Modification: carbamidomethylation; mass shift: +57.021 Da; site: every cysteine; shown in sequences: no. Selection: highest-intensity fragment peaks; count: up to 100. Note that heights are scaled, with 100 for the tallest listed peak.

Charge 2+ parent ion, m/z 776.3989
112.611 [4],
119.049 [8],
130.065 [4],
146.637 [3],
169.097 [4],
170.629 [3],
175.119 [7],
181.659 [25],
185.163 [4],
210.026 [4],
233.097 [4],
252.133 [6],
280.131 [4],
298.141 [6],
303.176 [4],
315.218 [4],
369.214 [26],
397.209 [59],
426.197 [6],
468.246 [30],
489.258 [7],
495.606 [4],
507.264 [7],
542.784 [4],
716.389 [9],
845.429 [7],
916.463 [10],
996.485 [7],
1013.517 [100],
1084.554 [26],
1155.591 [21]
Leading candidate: [-17.0265]-QSVVAAPAEQVWQR
Confidence: 0.99
Formula: C69H106N20O21
Monoisotopic mass: 1550.7841 Da
Precursor error: -0.6 ppm
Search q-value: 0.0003
Protein match: Ligand-binding SRPBCC domain-containing protein (Rv1443c, O06816)
Location: 13-26
Precursor neutral mass: 1550.783 Da
Order not fixed by the main ion series: Q1-V3, Q10-V11
Ions assigned: 169.097 is internal AP | 175.119 is y1+ | 280.131 is b3-H2O+ | 298.141 is b3+ | 303.176 is y2+ | 369.214 is a4+ | 397.209 is b4+ | 426.197 is internal PAEQ | 468.246 is b5+ | 489.258 is y3+ | 507.264 is y8++ | 542.784 is y9++ | 716.389 is y5+ | 845.429 is y6+ | 916.463 is y7+ | 996.485 is y8-NH3+ | 1013.517 is y8+ | 1084.554 is y9+ | 1155.591 is y10+

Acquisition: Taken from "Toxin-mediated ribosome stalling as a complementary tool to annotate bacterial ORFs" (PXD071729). The sample originates from Mycobacterium tuberculosis H37Rv. Cleavage enzyme: trypsin. Mass spectrometer: Orbitrap Eclipse.